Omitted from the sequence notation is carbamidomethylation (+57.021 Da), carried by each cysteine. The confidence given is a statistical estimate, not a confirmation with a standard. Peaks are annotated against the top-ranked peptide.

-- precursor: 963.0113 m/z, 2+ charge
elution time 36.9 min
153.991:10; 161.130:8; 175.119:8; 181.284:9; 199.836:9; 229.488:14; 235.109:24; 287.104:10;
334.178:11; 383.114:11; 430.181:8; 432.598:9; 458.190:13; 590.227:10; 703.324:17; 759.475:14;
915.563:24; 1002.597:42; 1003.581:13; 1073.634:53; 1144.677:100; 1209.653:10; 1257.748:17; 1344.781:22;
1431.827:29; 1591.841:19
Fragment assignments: 175.119 y1, 759.475 y7, 915.563 y9, 1002.597 y10, 1073.634 y11, 1144.677 y12, 1257.748 y13, 1344.781 y14, 1431.827 y15, 1591.841 y16, 235.109 b2, 334.178 b3
First choice: YAVCSSIAASGVTSLVLAR
Probability correct: 0.99
Calculated monoisotopic mass: 1924.0088 Da; Precursor error: -0.4 ppm; Intensity explained: 71%; Cleavages seen: 11 of 18; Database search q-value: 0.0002; Neutral mass: 1924.008 Da; Order not shown by the fragments: Y1-A2, G11-V12, T13-A18

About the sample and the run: Sample conditions: organism: Plasmodium falciparum; strain: NF54; extract: streptavidin pull-down of biotinylated proteins; method: nanoLC-MS/MS Orbitrap Exploris 480 DDA positive mode. Enzyme: trypsin. Acquired with HCD fragmentation.